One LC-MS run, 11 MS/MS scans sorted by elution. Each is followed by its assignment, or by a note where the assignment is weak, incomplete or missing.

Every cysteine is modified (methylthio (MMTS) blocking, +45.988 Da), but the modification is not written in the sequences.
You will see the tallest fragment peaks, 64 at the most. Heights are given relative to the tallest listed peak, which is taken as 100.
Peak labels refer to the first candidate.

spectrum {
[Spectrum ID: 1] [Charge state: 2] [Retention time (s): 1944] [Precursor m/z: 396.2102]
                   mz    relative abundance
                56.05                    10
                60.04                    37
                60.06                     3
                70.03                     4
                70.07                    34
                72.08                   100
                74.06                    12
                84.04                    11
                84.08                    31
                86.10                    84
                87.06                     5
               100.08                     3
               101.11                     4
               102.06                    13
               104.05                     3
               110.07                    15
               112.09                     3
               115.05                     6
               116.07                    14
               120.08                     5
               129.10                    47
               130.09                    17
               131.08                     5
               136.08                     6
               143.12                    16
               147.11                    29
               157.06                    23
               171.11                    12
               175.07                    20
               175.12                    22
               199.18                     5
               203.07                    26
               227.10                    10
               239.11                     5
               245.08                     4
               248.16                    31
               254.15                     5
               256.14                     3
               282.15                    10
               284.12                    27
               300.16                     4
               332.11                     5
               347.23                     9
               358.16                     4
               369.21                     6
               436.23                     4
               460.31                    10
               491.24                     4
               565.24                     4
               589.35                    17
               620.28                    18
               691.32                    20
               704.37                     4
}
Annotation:
147.11,y1
248.16,y2
347.23,y3
460.31,y4
589.35,y5
203.07,b2
332.11,b3
129.10,y1-H2O
130.09,y1-NH3
60.04,a1
175.07,a2
245.08,internal DE
358.16,internal DEL
72.08,imm V
74.06,imm T
84.04,imm E-H2O
84.08,imm K-NH3
86.10,imm L/I
101.11,imm K
102.06,imm E
Likeliest peptide: SDELVTK
Match confidence: firm

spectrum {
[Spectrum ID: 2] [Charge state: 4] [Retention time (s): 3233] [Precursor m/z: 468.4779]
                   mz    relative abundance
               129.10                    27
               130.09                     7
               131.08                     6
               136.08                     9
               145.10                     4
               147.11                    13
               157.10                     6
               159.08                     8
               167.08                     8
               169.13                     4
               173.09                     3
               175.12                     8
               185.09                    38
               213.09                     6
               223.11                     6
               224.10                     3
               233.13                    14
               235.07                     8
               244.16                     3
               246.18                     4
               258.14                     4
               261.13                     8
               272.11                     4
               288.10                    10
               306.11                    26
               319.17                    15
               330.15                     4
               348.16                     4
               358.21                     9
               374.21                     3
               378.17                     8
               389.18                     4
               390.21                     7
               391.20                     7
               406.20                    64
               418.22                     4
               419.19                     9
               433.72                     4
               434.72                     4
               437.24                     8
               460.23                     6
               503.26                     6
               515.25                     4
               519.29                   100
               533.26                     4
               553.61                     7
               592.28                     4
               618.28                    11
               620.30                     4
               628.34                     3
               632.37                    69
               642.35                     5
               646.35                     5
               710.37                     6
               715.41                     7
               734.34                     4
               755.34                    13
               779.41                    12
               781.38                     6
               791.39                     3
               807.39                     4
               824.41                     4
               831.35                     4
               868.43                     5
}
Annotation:
147.11,y1
503.26,y4
618.28,y5
755.34,y6
378.17,y6 2+
868.43,y7
434.72,y7 2+
592.28,y10 2+
781.38,y13 2+
553.61,y14 3+
213.09,b2
129.10,y1-H2O
130.09,y1-NH3
258.14,y2-NH3
185.09,a2
136.08,imm Y
Likeliest peptide: DPPSYKDTVLHDNNQK
Match confidence: firm

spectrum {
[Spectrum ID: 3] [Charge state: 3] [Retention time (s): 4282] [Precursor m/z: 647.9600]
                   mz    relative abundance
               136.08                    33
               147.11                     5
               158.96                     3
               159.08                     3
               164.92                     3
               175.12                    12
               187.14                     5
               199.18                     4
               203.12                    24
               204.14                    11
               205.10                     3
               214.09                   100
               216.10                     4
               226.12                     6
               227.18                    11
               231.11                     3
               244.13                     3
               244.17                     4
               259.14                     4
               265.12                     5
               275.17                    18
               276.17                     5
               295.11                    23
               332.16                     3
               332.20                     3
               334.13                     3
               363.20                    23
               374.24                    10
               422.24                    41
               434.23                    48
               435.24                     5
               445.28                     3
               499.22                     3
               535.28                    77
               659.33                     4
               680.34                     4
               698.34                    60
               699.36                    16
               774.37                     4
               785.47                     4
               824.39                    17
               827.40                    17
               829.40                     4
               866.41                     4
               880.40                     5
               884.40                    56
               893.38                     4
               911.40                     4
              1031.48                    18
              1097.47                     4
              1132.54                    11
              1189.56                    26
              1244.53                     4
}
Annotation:
175.12,y1
276.17,y2
363.20,y3
434.23,y4
535.28,y5
698.34,y6
827.40,y7
884.40,y8
1031.48,y9
1132.54,y10
1189.56,y11
659.33,y12 2+
824.39,y15 2+
295.11,b2
911.40,b8
1244.53,b11
259.14,y2-NH3
680.34,y6-H2O
866.41,y8-H2O
231.11,b2-CH4SO
332.16,b3-CH4SO
893.38,b8-H2O
1097.47,b10-H2O
159.08,internal GT
205.10,internal FG
216.10,internal TN
244.13,internal DK
265.12,internal YT
136.08,imm Y
Likeliest peptide: FM(+15.99)TNDKGTFGEYTASTR
Match confidence: firm

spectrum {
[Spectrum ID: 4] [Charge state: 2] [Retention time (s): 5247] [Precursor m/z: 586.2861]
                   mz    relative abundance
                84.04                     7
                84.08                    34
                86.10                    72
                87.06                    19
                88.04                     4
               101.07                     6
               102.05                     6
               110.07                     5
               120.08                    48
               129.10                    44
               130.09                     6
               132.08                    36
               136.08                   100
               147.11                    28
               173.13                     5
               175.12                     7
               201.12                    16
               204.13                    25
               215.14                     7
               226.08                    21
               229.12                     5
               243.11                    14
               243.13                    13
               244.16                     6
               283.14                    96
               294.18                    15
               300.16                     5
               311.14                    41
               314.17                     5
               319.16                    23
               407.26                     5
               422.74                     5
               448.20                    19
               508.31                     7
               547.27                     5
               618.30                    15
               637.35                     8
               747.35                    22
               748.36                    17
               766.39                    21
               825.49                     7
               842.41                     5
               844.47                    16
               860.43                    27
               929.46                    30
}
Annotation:
147.11,y1
294.18,y2
407.26,y3
508.31,y4
637.35,y5
766.39,y6
929.46,y7
243.11,b2
129.10,y1-H2O
130.09,y1-NH3
226.08,b2-NH3
87.06,a1
215.14,internal TL
84.04,imm E-H2O
84.08,imm K-NH3
86.10,imm L/I
101.07,imm Q
102.05,imm E
120.08,imm F
136.08,imm Y
Likeliest peptide: NQYEETLFK
Match confidence: firm

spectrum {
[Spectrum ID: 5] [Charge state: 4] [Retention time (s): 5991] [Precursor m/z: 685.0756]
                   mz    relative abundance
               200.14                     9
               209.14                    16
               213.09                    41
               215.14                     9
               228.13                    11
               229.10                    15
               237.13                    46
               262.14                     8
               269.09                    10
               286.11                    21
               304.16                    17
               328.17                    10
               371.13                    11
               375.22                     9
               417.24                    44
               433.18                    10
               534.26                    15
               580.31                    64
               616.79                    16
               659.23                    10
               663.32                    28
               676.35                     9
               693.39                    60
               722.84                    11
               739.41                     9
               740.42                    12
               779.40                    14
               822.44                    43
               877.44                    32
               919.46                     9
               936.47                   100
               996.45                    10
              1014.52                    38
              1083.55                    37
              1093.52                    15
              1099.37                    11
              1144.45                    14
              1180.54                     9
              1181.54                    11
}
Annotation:
262.14,y2
375.22,y3
877.44,y8
1093.52,y10
1180.54,y11
237.13,b2
616.79,b11 2+
722.84,b13 2+
215.14,b4-H2O 2+
534.26,b10-H2O 2+
209.14,a2
1181.54,y11 isotope
Likeliest peptide: HVPLHDLDGTM(+15.99)PDLSSESGQMVIDK
Match confidence: good

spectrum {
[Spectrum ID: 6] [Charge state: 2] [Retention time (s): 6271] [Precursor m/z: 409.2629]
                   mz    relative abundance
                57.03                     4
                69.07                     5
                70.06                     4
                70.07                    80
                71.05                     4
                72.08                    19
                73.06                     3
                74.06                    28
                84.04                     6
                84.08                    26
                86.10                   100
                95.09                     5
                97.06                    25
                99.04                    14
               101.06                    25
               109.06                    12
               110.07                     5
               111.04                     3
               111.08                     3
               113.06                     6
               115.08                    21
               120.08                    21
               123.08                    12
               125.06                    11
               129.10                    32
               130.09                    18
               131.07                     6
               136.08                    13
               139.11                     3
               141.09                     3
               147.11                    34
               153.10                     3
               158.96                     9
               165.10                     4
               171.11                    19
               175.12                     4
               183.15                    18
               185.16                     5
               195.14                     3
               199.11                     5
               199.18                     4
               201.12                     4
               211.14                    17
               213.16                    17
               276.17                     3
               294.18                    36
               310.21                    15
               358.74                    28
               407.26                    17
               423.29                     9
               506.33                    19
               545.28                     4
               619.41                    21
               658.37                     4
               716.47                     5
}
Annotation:
147.11,y1
294.18,y2
407.26,y3
506.33,y4
619.41,y5
310.21,y5 2+
716.47,y6
358.74,y6 2+
199.11,b2
129.10,y1-H2O
130.09,y1-NH3
276.17,y2-H2O
74.06,a1
171.11,a2
183.15,internal PL-CO
185.16,internal LV-CO
211.14,internal PL
213.16,internal LV
423.29,internal PLVI
70.07,imm P
72.08,imm V
84.08,imm K-NH3
86.10,imm L/I
120.08,imm F
Likeliest peptide: TPLVIFK
Match confidence: firm

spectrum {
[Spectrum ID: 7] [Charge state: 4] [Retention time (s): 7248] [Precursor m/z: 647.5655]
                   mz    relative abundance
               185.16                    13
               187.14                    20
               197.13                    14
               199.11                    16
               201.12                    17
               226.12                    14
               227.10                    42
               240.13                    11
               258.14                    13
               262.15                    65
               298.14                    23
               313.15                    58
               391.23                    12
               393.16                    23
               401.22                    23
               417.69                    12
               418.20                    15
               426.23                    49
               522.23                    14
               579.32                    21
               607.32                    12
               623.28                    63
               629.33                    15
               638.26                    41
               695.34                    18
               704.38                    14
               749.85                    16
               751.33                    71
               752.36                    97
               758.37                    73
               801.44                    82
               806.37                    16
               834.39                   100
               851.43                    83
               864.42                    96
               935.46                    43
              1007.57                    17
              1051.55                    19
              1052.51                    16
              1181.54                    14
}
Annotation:
262.15,y2
522.23,y4
623.28,y5
751.33,y6
864.42,y7
935.46,y8
1181.54,y20 2+
426.23,b4
758.37,b13 2+
749.85,b13-NH3 2+
298.14,internal PEA
Likeliest peptide: KPEAFSDEMRPVQHALQTMESR
Match confidence: good

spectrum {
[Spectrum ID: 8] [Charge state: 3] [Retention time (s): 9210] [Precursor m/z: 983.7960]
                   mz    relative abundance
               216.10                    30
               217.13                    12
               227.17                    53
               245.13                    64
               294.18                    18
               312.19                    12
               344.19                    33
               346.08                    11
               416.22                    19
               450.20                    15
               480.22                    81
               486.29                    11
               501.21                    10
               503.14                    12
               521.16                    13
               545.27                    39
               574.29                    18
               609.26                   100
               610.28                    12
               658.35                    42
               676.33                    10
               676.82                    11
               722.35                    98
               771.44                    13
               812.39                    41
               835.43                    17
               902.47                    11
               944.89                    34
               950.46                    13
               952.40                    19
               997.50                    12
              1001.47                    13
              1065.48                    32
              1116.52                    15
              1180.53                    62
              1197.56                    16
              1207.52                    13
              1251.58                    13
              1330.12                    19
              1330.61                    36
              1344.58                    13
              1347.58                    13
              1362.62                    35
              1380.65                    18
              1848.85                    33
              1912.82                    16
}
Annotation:
480.22,y4
609.26,y5
722.35,y6
835.43,y7
950.46,y8
1065.48,y9
1180.53,y10
227.17,b2
416.22,y4-CH4SO
545.27,y5-CH4SO
658.35,y6-CH4SO
1116.52,y10-CH4SO
294.18,internal LPT-H2O
312.19,internal LPT
346.08,internal DDD
Likeliest peptide: LLPTLFTDHPLNDEYDDDLLEGM(+15.99)TR
Match confidence: good

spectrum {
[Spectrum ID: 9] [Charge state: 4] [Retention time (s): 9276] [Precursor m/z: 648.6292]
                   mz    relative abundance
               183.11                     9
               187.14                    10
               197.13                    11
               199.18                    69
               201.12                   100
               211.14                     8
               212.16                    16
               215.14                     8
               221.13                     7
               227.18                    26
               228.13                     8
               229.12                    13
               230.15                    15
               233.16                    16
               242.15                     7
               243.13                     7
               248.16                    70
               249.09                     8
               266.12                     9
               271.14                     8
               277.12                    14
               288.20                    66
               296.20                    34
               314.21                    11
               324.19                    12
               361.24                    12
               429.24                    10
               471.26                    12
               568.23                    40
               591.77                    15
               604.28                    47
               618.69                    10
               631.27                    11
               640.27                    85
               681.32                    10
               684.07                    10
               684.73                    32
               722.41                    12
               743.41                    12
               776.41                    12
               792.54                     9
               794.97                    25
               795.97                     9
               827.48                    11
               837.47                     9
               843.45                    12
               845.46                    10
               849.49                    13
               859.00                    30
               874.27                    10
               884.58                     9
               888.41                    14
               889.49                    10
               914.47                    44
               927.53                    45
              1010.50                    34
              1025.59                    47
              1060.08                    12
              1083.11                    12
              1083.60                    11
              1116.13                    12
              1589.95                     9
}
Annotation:
248.16,y2
361.24,y3
884.58,y8
794.97,y14 2+
859.00,y15 2+
927.53,y16 2+
618.69,y16 3+
1025.59,y18 2+
684.07,y18 3+
1083.11,y19 2+
722.41,y19 3+
201.12,b2
314.21,b3
776.41,b14 2+
1116.13,b20 2+
230.15,y2-H2O
183.11,b2-H2O
296.20,b3-H2O
845.46,b15-H2O 2+
Likeliest peptide: ISIIDPVHQTFVSNRPLISLITK
Match confidence: firm

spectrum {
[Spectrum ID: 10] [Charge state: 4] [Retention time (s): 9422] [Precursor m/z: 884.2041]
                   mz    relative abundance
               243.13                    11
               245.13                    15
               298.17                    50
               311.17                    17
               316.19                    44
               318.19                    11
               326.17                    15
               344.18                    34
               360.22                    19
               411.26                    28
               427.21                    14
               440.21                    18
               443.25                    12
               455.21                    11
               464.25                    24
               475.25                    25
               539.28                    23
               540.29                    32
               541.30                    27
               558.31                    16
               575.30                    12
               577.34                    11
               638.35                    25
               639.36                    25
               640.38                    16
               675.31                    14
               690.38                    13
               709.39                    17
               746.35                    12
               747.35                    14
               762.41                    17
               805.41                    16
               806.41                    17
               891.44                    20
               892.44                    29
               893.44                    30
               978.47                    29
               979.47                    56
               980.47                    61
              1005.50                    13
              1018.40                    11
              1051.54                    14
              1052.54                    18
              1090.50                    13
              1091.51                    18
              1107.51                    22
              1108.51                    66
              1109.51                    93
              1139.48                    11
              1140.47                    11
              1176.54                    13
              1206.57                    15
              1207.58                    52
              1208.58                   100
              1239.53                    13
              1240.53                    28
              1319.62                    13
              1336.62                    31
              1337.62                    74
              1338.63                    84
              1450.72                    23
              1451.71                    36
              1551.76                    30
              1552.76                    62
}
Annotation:
464.25,y4
577.34,y5
762.41,y7
891.44,y8
1005.50,y9
318.19,b3
Likeliest peptide: GFLSYLSWQKPVTAPLPDIEGQTNEGQIGLM(+15.99)K
Match confidence: tentative

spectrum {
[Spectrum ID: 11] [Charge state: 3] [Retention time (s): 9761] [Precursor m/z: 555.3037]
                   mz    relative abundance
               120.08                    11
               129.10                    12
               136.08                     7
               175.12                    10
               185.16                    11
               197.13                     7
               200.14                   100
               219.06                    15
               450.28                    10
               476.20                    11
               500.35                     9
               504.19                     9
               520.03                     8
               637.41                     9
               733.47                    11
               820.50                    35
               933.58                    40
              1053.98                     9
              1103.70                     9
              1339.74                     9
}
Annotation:
175.12,y1
450.28,y3
733.47,y6
820.50,y7
933.58,y8
1103.70,y10
1339.74,y12
200.14,a2
504.19,internal PCSGL
120.08,imm F
Likeliest peptide: NIPCSGLLSGLIFKR
Match confidence: firm

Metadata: The sample was sourced from Saccharomyces cerevisiae. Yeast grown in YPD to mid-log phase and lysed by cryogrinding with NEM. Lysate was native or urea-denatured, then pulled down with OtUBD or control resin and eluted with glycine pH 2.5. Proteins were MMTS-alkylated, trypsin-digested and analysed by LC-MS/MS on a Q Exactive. Sample conditions: material: whole cell lysate, affinity pulldown eluate; medium: YPD; time: mid-exponential phase. Protease used: trypsin. Data were collected on Q Exactive.